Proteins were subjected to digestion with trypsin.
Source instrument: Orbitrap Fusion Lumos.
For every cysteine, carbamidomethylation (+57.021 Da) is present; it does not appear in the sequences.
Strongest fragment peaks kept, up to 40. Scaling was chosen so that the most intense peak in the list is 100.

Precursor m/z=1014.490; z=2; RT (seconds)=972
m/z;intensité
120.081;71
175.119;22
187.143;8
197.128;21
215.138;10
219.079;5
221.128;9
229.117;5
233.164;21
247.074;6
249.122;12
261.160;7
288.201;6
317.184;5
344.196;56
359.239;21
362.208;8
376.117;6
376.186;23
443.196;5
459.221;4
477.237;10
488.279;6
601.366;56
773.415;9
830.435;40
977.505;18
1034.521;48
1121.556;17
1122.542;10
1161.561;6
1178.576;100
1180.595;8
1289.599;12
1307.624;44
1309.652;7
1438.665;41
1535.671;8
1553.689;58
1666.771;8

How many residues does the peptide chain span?
19 residues in total.

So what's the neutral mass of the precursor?
2026.965 Da, where the mass equals 2 times (m/z − 1.00728).

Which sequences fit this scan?
LTFIDMEGSGFGGDLEALR
Assignment confidence: 0.99

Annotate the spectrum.
120.081: imm. F
175.119: y1
187.143: a2
197.128: b2-H2O
215.138: b2
219.079: internal DM-CO
221.128: internal TF-CO
229.117: internal ID
233.164: internal FI-CO
247.074: internal DM
249.122: internal TF
261.160: internal FI
288.201: y2
344.196: b3-H2O
359.239: y3
362.208: b3
376.117: internal DME
376.186: internal FID
477.237: internal TFID
488.279: y4
601.366: y5
773.415: y7
830.435: y8
977.505: y9
1034.521: y10
1121.556: y11
1161.561: y12-NH3
1178.576: y12
1289.599: y13-H2O
1307.624: y13
1438.665: y14
1535.671: y15-H2O
1553.689: y15
1666.771: y16

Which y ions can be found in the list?
y1, y2, y3, y4, y5, y7, y8, y9, y10, y11, y12, y13, y14, y15 and y16.